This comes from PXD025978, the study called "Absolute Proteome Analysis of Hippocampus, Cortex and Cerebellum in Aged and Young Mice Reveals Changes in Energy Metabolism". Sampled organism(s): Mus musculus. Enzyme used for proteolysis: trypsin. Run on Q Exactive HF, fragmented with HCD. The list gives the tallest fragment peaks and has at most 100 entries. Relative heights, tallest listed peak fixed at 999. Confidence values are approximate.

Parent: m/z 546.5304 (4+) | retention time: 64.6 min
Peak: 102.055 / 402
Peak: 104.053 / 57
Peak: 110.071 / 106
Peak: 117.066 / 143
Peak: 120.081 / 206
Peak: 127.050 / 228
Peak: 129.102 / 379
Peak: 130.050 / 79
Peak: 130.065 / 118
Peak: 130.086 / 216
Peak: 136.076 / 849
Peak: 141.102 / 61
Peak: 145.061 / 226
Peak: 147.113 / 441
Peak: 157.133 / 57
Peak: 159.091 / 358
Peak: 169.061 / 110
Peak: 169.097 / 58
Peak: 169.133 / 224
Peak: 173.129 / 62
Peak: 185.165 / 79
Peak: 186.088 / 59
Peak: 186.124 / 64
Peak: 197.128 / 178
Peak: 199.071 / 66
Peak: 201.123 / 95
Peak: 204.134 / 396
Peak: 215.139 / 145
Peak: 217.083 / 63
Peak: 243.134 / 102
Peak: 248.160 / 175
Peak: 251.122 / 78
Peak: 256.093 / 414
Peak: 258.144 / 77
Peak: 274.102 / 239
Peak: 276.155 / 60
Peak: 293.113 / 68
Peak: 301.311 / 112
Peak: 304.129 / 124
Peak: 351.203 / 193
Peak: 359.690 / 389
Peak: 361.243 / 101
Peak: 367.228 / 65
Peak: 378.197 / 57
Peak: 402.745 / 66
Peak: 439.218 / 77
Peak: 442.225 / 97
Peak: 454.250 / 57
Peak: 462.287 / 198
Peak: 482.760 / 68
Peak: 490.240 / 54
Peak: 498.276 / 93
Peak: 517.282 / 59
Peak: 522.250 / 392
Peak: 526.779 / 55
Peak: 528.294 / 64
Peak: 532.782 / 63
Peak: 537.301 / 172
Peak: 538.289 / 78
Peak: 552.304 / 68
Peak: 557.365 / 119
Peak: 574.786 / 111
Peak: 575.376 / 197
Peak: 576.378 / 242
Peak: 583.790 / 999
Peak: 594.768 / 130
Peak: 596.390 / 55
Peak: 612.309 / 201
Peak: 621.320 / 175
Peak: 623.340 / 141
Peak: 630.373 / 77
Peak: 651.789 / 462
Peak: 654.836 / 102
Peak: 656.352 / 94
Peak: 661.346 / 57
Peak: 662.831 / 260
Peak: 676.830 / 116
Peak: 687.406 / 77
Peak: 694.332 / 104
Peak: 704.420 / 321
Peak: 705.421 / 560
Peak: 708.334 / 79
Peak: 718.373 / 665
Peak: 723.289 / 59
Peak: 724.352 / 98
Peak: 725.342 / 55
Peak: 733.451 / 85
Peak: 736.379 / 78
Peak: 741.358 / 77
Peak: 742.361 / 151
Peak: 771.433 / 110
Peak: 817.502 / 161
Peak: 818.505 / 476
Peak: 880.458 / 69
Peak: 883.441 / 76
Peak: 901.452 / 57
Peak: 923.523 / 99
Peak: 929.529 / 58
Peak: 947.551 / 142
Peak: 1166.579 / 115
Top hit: LAARLAHACGSDWIPVGSSGSK [0.98]
Calculated mass: 2182.0953 Da
Error: -1.3 ppm
Precursor neutral mass: 2182.092 Da
Peak annotations: 110.07 -> immonium H, 129.10 -> y1-H2O+, 130.09 -> y1-NH3+, 147.11 -> y1+, 157.13 -> a2+, 159.09 -> immonium W, 359.69 -> y8++, 367.23 -> b7++, 378.20 -> y4+, 402.75 -> b8++, 454.25 -> b9++, 482.76 -> b10++, 522.25 -> y6+, 574.79 -> b12-H2O++, 583.79 -> b12++, 596.39 -> b6+, 621.32 -> y7+, 676.83 -> b13++, 718.37 -> y8+, 733.45 -> b7+, 1166.58 -> b12+
Probably mixed in: GSELEITLTK [z=2] - 145.06 -> b2+, 248.16 -> y2+, 274.10 -> b3+, 361.24 -> y3+, 575.38 -> y5+, 704.42 -> y6+, 817.50 -> y7+